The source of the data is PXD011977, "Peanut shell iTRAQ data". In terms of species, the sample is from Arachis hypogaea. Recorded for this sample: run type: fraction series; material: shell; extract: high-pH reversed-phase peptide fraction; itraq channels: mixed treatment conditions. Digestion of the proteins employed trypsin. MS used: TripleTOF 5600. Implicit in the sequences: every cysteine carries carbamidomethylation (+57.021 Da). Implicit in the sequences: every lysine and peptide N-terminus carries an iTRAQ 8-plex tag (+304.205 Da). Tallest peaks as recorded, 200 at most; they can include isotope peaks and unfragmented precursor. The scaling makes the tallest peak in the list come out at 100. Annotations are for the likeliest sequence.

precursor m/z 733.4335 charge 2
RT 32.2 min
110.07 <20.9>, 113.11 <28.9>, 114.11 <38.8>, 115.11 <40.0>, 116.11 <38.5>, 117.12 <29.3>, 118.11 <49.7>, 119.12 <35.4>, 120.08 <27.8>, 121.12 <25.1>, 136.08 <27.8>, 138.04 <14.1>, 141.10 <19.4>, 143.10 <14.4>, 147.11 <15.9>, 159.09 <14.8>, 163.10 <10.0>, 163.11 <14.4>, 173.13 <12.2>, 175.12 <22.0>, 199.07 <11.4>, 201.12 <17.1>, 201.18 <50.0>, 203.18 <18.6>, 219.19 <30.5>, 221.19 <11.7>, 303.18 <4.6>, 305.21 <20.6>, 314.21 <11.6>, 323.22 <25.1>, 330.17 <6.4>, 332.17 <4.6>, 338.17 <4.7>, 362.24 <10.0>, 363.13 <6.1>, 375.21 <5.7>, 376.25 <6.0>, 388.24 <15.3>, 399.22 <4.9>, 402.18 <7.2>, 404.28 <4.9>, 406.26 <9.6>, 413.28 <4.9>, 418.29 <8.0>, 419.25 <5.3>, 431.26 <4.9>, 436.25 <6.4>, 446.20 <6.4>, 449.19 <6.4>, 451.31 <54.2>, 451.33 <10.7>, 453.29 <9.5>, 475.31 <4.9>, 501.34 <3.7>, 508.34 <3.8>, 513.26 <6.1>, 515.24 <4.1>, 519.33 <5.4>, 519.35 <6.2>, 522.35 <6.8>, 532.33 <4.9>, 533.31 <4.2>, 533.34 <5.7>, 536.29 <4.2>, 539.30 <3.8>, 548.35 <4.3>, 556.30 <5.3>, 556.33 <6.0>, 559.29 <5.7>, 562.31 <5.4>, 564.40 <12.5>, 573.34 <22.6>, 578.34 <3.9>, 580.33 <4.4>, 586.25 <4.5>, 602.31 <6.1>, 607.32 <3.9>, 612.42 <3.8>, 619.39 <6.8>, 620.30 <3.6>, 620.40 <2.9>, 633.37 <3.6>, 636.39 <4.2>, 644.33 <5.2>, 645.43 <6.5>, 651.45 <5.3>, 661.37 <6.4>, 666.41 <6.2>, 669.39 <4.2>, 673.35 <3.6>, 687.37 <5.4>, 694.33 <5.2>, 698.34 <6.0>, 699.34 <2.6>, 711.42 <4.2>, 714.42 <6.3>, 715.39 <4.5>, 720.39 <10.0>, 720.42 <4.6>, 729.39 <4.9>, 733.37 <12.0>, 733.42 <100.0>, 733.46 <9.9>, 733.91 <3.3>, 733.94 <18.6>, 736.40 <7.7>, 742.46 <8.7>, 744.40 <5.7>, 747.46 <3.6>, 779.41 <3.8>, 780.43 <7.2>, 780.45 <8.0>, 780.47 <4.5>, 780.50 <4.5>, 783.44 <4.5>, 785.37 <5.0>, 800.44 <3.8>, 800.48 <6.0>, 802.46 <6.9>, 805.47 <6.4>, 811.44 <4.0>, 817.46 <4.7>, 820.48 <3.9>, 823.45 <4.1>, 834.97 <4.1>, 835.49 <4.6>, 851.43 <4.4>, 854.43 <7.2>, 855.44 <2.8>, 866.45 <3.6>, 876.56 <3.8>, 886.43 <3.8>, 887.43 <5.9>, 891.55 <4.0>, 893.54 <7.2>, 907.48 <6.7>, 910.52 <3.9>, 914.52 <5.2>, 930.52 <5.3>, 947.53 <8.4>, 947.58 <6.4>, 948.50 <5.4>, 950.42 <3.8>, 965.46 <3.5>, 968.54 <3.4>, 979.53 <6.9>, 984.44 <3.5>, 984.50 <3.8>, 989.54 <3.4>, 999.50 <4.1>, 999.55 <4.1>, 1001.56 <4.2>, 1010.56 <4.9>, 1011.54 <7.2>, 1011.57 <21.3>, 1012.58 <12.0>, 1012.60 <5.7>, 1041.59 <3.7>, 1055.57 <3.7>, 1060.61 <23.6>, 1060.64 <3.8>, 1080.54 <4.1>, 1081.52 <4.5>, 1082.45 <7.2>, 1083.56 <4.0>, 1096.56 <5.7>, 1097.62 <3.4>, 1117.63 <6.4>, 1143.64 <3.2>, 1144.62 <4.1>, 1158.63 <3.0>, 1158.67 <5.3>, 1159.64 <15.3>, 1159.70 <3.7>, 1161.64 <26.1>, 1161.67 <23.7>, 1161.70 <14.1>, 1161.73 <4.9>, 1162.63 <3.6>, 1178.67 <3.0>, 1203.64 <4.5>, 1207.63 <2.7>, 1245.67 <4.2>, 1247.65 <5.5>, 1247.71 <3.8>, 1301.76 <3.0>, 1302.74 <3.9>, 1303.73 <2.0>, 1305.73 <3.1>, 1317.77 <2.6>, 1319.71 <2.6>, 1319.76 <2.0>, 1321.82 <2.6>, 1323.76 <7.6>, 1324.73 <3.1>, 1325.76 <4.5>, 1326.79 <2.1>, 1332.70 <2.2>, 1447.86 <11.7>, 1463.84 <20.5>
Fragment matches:
| m/z | ion |
|---|---|
| 175.12 | y_1 |
| 573.34 | y_5 |
| 800.48 | y_7 |
| 947.53 | y_8 |
| 1060.61 | y_9 |
| 406.26 | b_1 |
| 519.35 | b_2 |
| 666.41 | b_3 |
| 780.45 | b_4 |
| 893.54 | b_5 |
| 1178.67 | b_8 |
| 556.30 | y_5-NH3 |
| 669.39 | y_6-NH3 |
| 783.44 | y_7-NH3 |
| 930.52 | y_8-NH3 |
| 501.34 | b_2-H2O |
| 1161.64 | b_8-NH3 |
| 305.21 | tag ion |
| 113.11 | reporter |
| 114.11 | reporter |
| 115.11 | reporter |
| 116.11 | reporter |
| 117.12 | reporter |
| 118.11 | reporter |
| 119.12 | reporter |
| 121.12 | reporter |
Proposed sequence: TLFNLPSTIR, favoured, 75%
Observed mass: 1464.852 Da